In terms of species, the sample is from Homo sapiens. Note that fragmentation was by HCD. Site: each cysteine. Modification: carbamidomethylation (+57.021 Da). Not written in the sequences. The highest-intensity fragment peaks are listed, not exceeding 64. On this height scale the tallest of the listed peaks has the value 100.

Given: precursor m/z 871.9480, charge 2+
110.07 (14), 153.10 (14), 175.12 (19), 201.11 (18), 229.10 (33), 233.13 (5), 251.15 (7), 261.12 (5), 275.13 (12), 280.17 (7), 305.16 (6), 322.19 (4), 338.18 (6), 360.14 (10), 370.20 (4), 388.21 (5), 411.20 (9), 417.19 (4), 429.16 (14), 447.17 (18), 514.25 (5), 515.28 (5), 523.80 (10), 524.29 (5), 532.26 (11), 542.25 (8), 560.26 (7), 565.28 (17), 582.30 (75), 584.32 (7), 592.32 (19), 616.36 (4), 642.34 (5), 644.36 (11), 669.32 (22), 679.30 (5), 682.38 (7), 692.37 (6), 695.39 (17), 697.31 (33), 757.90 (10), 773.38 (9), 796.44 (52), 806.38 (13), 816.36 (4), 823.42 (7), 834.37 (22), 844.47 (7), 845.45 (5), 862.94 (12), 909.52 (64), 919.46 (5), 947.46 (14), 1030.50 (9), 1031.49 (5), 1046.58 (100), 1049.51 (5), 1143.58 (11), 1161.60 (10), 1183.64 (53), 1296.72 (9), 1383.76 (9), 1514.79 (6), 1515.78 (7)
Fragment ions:
  175.12 y1 +R
  322.19 y2 +F
  582.30 y4 +PY
  695.39 y5 +I
  796.44 y6 +T
  909.52 y7 +L
  1046.58 y8 +H
  523.80 y8^2
  1183.64 y9 +H
  592.32 y9^2
  1296.72 y10 +L
  1383.76 y11 +S
  692.37 y11^2
  1514.79 y12 +M
  757.90 y12^2
  823.42 y13^2 +M
  229.10 b2 +PM
  360.14 b3 +M
  447.17 b4 +S
  560.26 b5 +L
  697.31 b6 +H
  834.37 b7 +H
  947.46 b8 +L
  1161.60 b10 +TI
  305.16 y2-17
  565.28 y4-17
  515.28 y8-17^2
  429.16 b4-18
  542.25 b5-18
  679.30 b6-18
  816.36 b7-18
  1030.50 b9-18
  1143.58 b10-18
  201.11 a2
  532.26 a5
  669.32 a6
  806.38 a7
  919.46 a8
  862.94 precursor-18^2
  233.13 PY-28 internal
  251.15 LH internal
  261.12 PY internal
  275.13 HH internal
  338.18 SLH internal
  388.21 LHH internal
  110.07 Imm-H
  1515.78 y12 iso1
Assignment: PMMSLHHLTIPYFR
Assignment confidence: 0.99
Modified residues: none; Theoretical neutral mass: 1741.8796 Da; Precursor mass error: +1.0 ppm; Share of listed intensity explained: 88%; Bonds covered: 12 of 13; Protein's organism: Homo sapiens; Stretches of unproven order: P11-Y12